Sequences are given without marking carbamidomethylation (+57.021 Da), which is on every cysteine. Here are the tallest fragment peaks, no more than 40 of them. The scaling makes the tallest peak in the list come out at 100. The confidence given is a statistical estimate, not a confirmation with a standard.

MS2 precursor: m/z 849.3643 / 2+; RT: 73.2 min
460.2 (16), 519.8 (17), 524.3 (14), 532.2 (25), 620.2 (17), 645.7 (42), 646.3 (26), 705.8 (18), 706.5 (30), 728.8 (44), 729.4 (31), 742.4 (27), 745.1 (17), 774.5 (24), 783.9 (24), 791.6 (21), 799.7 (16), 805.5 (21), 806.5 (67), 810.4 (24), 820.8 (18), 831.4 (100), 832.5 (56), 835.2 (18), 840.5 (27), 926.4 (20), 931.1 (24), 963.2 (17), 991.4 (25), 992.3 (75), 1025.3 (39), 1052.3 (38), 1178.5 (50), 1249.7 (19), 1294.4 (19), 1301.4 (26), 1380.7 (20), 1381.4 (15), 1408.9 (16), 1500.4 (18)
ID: AMDSDWFAQNYMGR[Label:13C(6)] 0.85
PTMs: a heavy SILAC label on R14
Chemical formula: C67[13C]6H102N20O23S2
Error: +4.2 ppm
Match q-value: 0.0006
Protein: Trifunctional enzyme subunit beta, mitochondrial (Hadhb, Q99JY0)
Neutral mass: 1696.714 Da
Order not fixed by the main ion series: A1-D3, S4-D5, F7-A8, Y11-R14
Identified fragments: 532.2 y4, 646.3 y5 +N, 774.5 y6 +Q, 992.3 y8 +FA, 1178.5 y9 +W, 1380.7 y11 +SD, 706.5 b6, 1052.3 b9 +FAQ, 835.2 b7-H2O, 1500.4 b13-NH3, 840.5 parent-H2O++

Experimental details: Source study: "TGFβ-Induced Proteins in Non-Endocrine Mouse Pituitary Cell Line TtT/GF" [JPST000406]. This sample is of Mus musculus origin. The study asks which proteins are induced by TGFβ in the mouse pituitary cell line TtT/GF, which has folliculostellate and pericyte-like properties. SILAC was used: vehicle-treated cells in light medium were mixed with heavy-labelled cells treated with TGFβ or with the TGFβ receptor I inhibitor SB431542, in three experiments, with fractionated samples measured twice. Sample conditions: strain: TtT/GF; material: cultured cells; silac mix: vehicle (light) and SB431542 TGFβ receptor I inhibitor (heavy); fraction: fraction 1. Enzymatic digestion was performed using trypsin. Acquisition instrument: LTQ Orbitrap. The fragment scans are low resolution (about ±0.5 m/z).